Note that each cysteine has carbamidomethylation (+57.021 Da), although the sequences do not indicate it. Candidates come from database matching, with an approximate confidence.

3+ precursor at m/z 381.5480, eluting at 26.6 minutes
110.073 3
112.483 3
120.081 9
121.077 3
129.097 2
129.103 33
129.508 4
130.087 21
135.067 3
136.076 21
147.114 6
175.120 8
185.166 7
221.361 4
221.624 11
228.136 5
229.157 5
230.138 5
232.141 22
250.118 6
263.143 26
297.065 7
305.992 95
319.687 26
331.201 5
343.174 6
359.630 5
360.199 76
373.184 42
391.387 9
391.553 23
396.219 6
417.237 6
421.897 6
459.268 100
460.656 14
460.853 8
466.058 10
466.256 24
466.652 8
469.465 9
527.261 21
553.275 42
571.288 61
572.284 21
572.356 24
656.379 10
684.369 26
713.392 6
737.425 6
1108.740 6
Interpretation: RESPTIVQGR
Assignment confidence: near certain
Other candidates: none found
Modified residues: none; Elemental formula: C47H83N17O16; Monoisotopic mass: 1141.6204 Da; Mass error: +1.6 ppm; Matched intensity: 48%; Backbone bonds with an ion: 6 of 9; Protein: Histidine--tRNA ligase, mitochondrial (HARS2, P49590); Species: Homo sapiens
Fragment ions: y1 at 175.120; y2 at 232.141; y3 at 360.199; y4 at 459.268; y4(2+) at 230.138; y5 at 572.356; b3 at 373.184; b5 at 571.288; b6 at 684.369; y3-NH3 at 343.174; y4-NH3(2+) at 221.624; y6-NH3 at 656.379; b2-NH3(2+) at 135.067; b5-H2O at 553.275; internal VQ at 228.136

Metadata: Species: Homo sapiens. Peptides were produced with trypsin as the protease. Frag. method: HCD.